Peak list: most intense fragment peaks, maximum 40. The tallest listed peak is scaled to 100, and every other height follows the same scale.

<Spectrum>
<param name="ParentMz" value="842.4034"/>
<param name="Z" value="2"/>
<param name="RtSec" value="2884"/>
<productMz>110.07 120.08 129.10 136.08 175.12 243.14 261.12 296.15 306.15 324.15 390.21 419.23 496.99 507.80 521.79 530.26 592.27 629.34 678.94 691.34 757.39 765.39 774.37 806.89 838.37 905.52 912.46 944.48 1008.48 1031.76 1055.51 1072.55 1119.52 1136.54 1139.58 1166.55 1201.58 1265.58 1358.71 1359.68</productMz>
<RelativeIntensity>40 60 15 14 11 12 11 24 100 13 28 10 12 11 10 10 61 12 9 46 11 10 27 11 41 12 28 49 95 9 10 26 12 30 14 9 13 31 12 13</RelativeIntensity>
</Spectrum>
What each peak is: 175.12 (y1 +R), 390.21 (y3 +TN), 592.27 (y5 +SD), 691.34 (y6 +V), 838.37 (y7 +M[Oxidation]), 1008.48 (y9 +GL), 1136.54 (y10 +Q), 1265.58 (y11 +E), 306.15 (b3 +TGF), 419.23 (b4 +L), 774.37 (y7-CH4SO), 944.48 (y9-CH4SO), 1072.55 (y10-CH4SO), 1119.52 (y10-NH3), 1201.58 (y11-CH4SO), 530.26 (b5-H2O), 243.14 (internal LE), 120.08 (immonium F)
Possible peptides:
1) TGFLEQGLM[Oxidation]VSDTNR	0.90
Modified residues: oxidation on M9 | Elemental formula: C70H114N20O26S | Monoisotopic mass: 1682.7934 Da | Share of listed intensity explained: 68% | Backbone bonds with an ion: 9 of 14 | Protein: Cyclic nucleotide-gated channel alpha-3 (CNGA3, Q16281) | Protein's organism: Homo sapiens | Neutral mass: 1682.792 Da

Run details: Origin (species): Homo sapiens. The enzyme used for digestion was trypsin. Fragmentation = HCD.